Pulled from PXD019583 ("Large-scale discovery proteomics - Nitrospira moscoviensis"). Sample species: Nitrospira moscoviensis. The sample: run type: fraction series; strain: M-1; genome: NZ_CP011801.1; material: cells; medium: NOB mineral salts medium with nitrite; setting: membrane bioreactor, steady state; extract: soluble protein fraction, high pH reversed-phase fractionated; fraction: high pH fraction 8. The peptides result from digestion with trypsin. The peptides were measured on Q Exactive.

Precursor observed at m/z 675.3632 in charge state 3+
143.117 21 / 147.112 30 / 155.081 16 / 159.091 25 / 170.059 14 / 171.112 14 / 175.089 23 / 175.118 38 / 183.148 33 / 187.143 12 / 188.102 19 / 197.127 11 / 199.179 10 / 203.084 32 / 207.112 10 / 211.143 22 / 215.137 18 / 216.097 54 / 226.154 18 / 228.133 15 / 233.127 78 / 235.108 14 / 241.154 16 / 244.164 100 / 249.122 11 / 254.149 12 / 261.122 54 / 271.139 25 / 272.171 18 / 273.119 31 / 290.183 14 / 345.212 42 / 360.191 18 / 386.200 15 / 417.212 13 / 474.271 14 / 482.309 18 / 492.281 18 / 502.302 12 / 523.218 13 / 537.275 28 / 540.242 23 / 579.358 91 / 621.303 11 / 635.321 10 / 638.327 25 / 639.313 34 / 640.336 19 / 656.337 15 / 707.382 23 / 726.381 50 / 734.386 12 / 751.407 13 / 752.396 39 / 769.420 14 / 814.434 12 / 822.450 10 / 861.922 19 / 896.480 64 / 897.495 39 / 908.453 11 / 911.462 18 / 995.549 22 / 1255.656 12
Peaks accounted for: 147.112 y1 | 244.164 y2 | 345.212 y3 | 492.281 y4 | 726.381 y6 | 896.480 y8 | 995.549 y9 | 1255.656 y11 | 216.097 b2 | 273.119 b3 | 386.200 b4 | 656.337 b7 | 769.420 b8 | 226.154 y2-H2O | 474.271 y4-H2O | 822.450 y7-NH3 | 540.242 b6-NH3 | 638.327 b7-H2O | 639.313 b7-NH3 | 751.407 b8-H2O | 752.396 b8-NH3 | 188.102 a2 | 143.117 int. GI-CO | 171.112 int. GI | 183.148 int. LP-CO | 207.112 int. SF-CO | 211.143 int. LP | 228.133 int. IN | 233.127 int. PY-CO | 235.108 int. SF | 249.122 int. FT | 261.122 int. PY | 271.139 int. NGV | 360.191 int. PYV | 417.212 int. PYVG
Matches:
1. NTGINGVLPYVGISFFTPK [99%]
Theoretical neutral mass: 2023.0779 Da; Precursor mass error: -5.0 ppm; Intensity explained: 62%; Bond coverage: 12 of 18; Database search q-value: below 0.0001; Precursor neutral mass: 2023.068 Da; Residues whose order the peaks leave open: N1-T2, N5-V7, P9-Y10, G12-I13, S14-F15